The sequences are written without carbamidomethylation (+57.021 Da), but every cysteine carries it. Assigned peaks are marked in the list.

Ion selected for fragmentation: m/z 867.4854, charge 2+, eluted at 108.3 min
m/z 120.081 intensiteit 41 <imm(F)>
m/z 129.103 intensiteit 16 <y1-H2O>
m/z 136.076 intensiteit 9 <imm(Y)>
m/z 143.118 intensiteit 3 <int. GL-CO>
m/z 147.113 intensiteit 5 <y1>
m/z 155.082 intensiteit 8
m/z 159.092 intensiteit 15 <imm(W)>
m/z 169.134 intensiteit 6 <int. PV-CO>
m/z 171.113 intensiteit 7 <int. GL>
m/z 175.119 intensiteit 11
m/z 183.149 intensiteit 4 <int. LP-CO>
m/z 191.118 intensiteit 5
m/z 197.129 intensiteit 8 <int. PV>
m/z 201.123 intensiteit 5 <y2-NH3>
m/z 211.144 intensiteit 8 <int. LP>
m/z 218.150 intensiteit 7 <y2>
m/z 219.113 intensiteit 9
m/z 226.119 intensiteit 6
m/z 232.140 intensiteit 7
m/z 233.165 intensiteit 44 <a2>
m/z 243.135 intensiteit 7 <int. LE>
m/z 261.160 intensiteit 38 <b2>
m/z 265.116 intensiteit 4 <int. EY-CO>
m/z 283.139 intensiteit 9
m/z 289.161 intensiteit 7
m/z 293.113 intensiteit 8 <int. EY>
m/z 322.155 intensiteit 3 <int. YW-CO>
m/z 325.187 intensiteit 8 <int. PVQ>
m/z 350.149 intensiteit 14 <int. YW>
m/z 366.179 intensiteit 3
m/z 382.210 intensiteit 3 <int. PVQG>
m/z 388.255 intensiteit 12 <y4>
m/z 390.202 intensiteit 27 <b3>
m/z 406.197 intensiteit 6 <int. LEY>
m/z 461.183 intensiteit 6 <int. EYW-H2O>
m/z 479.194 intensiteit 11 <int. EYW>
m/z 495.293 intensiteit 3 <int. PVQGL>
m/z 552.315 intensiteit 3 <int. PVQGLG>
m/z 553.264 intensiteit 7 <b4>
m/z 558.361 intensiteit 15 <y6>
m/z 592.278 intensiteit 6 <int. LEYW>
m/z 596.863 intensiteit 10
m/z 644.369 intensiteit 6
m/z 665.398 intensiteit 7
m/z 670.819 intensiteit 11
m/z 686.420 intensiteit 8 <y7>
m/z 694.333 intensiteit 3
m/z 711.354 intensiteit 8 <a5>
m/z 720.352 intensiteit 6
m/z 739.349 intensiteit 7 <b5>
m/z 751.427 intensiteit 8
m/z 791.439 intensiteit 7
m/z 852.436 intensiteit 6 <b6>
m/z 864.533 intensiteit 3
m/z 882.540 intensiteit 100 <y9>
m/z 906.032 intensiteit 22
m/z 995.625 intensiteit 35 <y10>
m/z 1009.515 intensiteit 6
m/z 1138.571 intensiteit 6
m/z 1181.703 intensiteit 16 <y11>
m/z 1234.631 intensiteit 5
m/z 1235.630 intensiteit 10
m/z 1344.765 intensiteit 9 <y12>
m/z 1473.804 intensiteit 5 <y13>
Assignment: FLEYWLPVQGLGIAK (99%)
Chemical formula: C86H128N18O20; Mass error: +0.6 ppm; Bond coverage: 10 of 14; Source protein: FAD-binding domain protein (MXAN_4302, Q1D4E6); Residues: 528-542; Observed mass: 1732.956 Da

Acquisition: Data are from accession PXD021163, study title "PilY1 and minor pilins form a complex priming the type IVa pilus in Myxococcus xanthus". Organism of origin: Myxococcus xanthus DK 1622. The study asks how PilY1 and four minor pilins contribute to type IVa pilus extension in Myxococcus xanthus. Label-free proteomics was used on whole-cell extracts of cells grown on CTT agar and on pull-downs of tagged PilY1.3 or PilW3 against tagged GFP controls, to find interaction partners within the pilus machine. Experimental condition: strain: DK1622 derivative. Enzyme used for proteolysis: trypsin. Source instrument: Q Exactive.